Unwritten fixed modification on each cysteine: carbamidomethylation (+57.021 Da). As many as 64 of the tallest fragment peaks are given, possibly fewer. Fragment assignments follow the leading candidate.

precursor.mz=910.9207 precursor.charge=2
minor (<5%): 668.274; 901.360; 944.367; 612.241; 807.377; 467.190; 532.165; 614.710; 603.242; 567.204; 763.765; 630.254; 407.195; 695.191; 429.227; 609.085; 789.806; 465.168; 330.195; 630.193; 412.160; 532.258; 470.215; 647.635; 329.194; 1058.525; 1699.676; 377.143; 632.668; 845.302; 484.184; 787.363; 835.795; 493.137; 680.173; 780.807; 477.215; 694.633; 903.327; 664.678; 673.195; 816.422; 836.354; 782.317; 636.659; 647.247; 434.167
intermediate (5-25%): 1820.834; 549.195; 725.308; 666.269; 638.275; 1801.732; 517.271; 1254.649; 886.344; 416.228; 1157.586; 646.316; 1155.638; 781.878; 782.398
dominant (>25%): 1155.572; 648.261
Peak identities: 1155.572 y_11; 648.261 b_7-H2O; 1820.834 precursor; 549.195 b_6-H2O; 666.269 b_7; 638.275 a_7; 517.271 y_5; 1254.649 y_12; 416.228 y_4; 646.316 y_6; 567.204 b_6; 407.195 YGSV internal; 329.194 y_3; 1058.525 y_10; 816.422 y_8
Proposed peptide: DGSYGSVPQNAVETSPGR
Estimated probability: 0.90
PTMs: none
Molecular formula: C75H117N23O30
Matched intensity: 56%
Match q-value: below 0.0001
Source protein: Natterin-3-like (LOC116054065, A0A8C9Z905)
Location: 107-124

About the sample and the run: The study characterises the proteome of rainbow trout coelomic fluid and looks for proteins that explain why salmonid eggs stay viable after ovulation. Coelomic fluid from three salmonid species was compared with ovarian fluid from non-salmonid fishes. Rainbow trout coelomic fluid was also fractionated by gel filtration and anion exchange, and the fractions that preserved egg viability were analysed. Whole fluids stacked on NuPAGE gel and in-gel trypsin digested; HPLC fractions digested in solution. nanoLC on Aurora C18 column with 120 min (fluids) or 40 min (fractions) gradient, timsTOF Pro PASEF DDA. The proteins were cleaved with trypsin. Measurements were performed with timsTOF Pro as the instrument.